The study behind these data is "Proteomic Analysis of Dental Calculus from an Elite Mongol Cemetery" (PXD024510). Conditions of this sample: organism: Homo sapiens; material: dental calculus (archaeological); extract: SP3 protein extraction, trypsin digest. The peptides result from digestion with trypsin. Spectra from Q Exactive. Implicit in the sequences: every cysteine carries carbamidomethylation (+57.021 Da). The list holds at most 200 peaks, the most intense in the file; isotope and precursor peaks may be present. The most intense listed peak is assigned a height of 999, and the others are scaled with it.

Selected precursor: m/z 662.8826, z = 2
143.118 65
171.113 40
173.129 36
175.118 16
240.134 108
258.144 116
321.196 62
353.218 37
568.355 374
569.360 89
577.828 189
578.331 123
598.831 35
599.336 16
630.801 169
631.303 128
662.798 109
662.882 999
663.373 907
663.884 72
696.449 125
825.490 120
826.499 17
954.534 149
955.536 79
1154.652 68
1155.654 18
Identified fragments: 568.36 is y5, 696.45 is y6 +K, 825.49 is y7 +E, 954.53 is y8 +E, 1154.65 is y10 +SI, 577.83 is y10(2+), 171.11 is b2 +AV, 258.14 is b3 +S, 240.13 is b3-H2O, 353.22 is b4-H2O, 143.12 is a2, 662.88 is prec(2+), 569.36 is y5 iso1, 578.33 is y10(2+) iso1, 826.50 is y7 iso1, 955.54 is y8 iso1, 1155.65 is y10 iso1
Suggested sequence: AVSIEEKPARPK
Estimated confidence: 99%
Mass error: -0.3 ppm
Bond coverage: 6 of 11